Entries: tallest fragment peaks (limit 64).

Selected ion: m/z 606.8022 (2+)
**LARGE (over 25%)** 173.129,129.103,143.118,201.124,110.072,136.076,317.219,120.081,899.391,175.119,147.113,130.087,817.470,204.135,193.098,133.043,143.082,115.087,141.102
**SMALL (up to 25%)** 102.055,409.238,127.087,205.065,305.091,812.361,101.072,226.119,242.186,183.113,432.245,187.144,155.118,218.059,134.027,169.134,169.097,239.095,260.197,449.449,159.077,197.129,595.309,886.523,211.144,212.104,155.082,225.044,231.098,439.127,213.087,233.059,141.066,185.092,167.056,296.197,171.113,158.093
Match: LSISGC[+57.0215]YD[+57.0215]LK [favoured]
Peaks accounted for: 129.103 y1-H2O | 130.087 y1-NH3 | 133.043 imm. C(cam) | 136.076 imm. Y | 147.113 y1 | 173.129 a2 | 183.113 b2-H2O | 201.124 b2 | 242.186 y2-H2O | 260.197 y2 | 296.197 b3-H2O | 305.091 int. SGC[+57.0215] | 432.245 y3 | 595.309 y4 | 812.361 y6 | 899.391 y7

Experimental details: Taxon: Equus caballus. Conditions of this sample: material: synovial fluid; extract: native (no depletion). The protease here was trypsin. Instrument for these spectra: Q Exactive.